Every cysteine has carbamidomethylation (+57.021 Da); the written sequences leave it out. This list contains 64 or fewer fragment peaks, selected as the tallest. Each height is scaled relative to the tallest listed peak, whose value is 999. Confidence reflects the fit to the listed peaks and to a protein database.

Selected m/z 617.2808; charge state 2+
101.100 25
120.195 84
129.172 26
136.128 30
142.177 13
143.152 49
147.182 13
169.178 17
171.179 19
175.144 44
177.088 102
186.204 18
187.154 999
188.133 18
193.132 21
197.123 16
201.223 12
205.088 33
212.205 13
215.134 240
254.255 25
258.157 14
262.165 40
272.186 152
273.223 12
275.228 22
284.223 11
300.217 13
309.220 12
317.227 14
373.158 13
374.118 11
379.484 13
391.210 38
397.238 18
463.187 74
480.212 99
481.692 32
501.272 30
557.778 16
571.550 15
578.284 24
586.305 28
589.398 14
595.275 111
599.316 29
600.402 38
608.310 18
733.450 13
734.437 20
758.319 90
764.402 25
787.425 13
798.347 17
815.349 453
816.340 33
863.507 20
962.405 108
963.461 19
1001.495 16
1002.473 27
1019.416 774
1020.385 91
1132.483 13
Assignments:
y3: 480.212
y5: 758.319
y6: 815.349
y7: 962.405
y7(2+): 481.692
y8: 1019.416
y9: 1132.483
b2: 215.134
y3-17: 463.187
b2-18: 197.123
y6 13C: 816.340
Top candidate: TLGFGYDW(+31.99)SR 0.85
Modified residues: dioxidation on W8
Formula: C56H76N14O18
Precursor error: +0.7 ppm
Explained intensity: 43%

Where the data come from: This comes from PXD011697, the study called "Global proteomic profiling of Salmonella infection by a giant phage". Origin (species): Salmonella phage SPN3US. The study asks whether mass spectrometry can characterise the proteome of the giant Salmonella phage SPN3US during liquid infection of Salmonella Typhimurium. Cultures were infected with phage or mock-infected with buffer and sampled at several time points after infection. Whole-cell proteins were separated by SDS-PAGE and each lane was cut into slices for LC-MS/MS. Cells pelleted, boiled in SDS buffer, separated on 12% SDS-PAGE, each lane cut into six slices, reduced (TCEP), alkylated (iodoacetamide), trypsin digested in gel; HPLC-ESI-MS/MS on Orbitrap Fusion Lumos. Sample details: material: cells; medium: M9CA medium with glucose. The peptides result from digestion with trypsin. MS instrument: Orbitrap Fusion Lumos.